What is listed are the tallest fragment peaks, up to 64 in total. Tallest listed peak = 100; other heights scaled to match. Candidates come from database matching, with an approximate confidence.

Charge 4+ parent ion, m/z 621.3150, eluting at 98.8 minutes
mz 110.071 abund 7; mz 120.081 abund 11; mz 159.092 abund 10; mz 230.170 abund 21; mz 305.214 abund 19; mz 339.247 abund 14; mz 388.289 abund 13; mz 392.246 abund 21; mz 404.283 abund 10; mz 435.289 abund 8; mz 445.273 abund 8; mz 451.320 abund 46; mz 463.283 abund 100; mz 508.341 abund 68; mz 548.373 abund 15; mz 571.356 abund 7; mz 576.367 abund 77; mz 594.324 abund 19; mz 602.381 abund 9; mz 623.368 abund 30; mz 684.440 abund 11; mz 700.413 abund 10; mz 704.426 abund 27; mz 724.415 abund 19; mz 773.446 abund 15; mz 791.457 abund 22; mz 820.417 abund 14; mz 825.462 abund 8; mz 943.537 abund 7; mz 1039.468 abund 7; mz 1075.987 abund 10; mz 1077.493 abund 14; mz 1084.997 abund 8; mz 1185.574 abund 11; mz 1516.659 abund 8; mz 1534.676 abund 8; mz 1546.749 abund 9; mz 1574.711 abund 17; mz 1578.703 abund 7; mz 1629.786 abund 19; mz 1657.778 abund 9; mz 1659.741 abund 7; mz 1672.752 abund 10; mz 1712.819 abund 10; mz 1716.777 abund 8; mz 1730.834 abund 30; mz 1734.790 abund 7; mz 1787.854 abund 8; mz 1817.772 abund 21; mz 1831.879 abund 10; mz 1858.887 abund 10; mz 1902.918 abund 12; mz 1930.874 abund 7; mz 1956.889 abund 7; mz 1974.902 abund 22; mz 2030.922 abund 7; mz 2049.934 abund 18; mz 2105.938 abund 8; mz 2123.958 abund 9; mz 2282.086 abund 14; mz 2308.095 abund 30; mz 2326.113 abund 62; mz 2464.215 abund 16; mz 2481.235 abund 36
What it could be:
  (tmtpro)-SALQSINEWASQTTDGK(tmtpro), carrying a calcium ion in place of two protons (+37.947 Da) at an undetermined site (0.90)
From protein: Serpin H1 (Serpinh1, P19324)
Neutral mass: 2481.231 Da
Annotation:
mz 110.071 abund 7 "?"; mz 120.081 abund 11 "?"; mz 159.092 abund 10 "imm W"; mz 230.170 abund 21 "?"; mz 305.214 abund 19 "tag ion"; mz 339.247 abund 14 "?"; mz 388.289 abund 13 "?"; mz 392.246 abund 21 "b1"; mz 404.283 abund 10 "?"; mz 435.289 abund 8 "a2"; mz 445.273 abund 8 "b2-H2O"; mz 451.320 abund 46 "y1"; mz 463.283 abund 100 "b2"; mz 508.341 abund 68 "y2"; mz 548.373 abund 15 "a3"; mz 571.356 abund 7 "?"; mz 576.367 abund 77 "b3"; mz 594.324 abund 19 "?"; mz 602.381 abund 9 "?"; mz 623.368 abund 30 "y3"; mz 684.440 abund 11 "?"; mz 700.413 abund 10 "?"; mz 704.426 abund 27 "b4"; mz 724.415 abund 19 "y4"; mz 773.446 abund 15 "b5-H2O"; mz 791.457 abund 22 "b5"; mz 820.417 abund 14 "?"; mz 825.462 abund 8 "y5"; mz 943.537 abund 7 "?"; mz 1039.468 abund 7 "?"; mz 1075.987 abund 10 "?"; mz 1077.493 abund 14 "?"; mz 1084.997 abund 8 "?"; mz 1185.574 abund 11 "b8"; mz 1516.659 abund 8 "?"; mz 1534.676 abund 8 "?"; mz 1546.749 abund 9 "?"; mz 1574.711 abund 17 "?"; mz 1578.703 abund 7 "y11"; mz 1629.786 abund 19 "a12"; mz 1657.778 abund 9 "b12"; mz 1659.741 abund 7 "?"; mz 1672.752 abund 10 "?"; mz 1712.819 abund 10 "?"; mz 1716.777 abund 8 "?"; mz 1730.834 abund 30 "?"; mz 1734.790 abund 7 "?"; mz 1787.854 abund 8 "?"; mz 1817.772 abund 21 "?"; mz 1831.879 abund 10 "?"; mz 1858.887 abund 10 "?"; mz 1902.918 abund 12 "?"; mz 1930.874 abund 7 "?"; mz 1956.889 abund 7 "b15-H2O"; mz 1974.902 abund 22 "b15"; mz 2030.922 abund 7 "?"; mz 2049.934 abund 18 "?"; mz 2105.938 abund 8 "?"; mz 2123.958 abund 9 "?"; mz 2282.086 abund 14 "?"; mz 2308.095 abund 30 "?"; mz 2326.113 abund 62 "?"; mz 2464.215 abund 16 "?"; mz 2481.235 abund 36 "?"

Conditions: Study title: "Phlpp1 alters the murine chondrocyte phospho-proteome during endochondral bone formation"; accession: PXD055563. The sample under study is from Mus musculus. The sample: material: chondrocytes; extract: total protein (unenriched); fraction: 08. The enzyme used for digestion was trypsin. Spectrometer: Orbitrap Fusion Lumos.